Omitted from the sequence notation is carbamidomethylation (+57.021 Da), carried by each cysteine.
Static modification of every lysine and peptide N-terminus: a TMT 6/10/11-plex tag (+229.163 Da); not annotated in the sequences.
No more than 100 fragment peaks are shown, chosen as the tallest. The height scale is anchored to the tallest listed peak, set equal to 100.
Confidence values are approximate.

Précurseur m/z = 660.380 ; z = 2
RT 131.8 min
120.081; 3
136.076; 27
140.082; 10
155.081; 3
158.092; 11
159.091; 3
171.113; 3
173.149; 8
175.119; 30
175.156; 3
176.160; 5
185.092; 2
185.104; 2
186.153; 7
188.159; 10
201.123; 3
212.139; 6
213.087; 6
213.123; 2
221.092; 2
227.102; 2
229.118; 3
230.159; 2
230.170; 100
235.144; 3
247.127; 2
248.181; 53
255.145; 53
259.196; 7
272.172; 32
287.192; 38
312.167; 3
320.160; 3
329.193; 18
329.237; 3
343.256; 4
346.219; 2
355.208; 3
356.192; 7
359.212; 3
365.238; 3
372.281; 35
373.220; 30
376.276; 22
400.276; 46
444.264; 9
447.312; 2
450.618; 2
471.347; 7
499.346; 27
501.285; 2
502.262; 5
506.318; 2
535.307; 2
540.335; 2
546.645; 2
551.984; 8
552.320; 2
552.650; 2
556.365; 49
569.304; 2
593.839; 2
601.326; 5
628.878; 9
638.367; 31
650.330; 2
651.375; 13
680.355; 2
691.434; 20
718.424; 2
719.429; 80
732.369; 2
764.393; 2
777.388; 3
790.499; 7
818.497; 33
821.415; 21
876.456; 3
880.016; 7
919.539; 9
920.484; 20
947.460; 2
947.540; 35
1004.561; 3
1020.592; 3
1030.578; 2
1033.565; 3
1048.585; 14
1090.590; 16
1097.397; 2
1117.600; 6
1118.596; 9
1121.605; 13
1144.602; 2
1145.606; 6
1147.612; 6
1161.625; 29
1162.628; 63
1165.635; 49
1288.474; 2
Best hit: GIVGYVETPR (0.99)
Modifications: only the fixed ones
Monoisotopic mass: 1318.7448 Da
Bond coverage: 9 of 9
From protein: Large ribosomal subunit protein uL3 (RPL3, P39023)
Species: Homo sapiens
Peptide ends: one end was not made by the enzyme
Order taken from the database: none
Peaks accounted for:
m/z 136.076: Y immonium
m/z 158.092: y1-NH3
m/z 175.119: y1
m/z 201.123: int. VE-CO
m/z 221.092: int. GY
m/z 229.118: int. VE
m/z 230.170: cleaved tag
m/z 255.145: y2-NH3
m/z 259.196: a1
m/z 272.172: y2
m/z 287.192: b1
m/z 320.160: int. VGY
m/z 355.208: y3-H2O
m/z 356.192: y3-NH3
m/z 372.281: a2
m/z 373.220: y3
m/z 400.276: b2
m/z 471.347: a3
m/z 499.346: b3
m/z 502.262: y4
m/z 556.365: b4
m/z 601.326: y5
m/z 651.375: precursor-H2O++
m/z 691.434: a5
m/z 719.429: b5
m/z 764.393: y6
m/z 790.499: a6
m/z 818.497: b6
m/z 821.415: y7
m/z 919.539: a7
m/z 920.484: y8
m/z 947.540: b7
m/z 1020.592: a8
m/z 1030.578: b8-H2O
m/z 1033.565: y9
m/z 1048.585: b8

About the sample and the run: The specimen is from Homo sapiens. Sample conditions: material: lung tissue; clinical group: never-smoker lung adenocarcinoma without EGFR or ALK alteration; extract: tryptic peptides, high-pH reversed-phase fraction, global proteome; fraction: 1. Digest: trypsin. Run on Q Exactive, fragmented with HCD.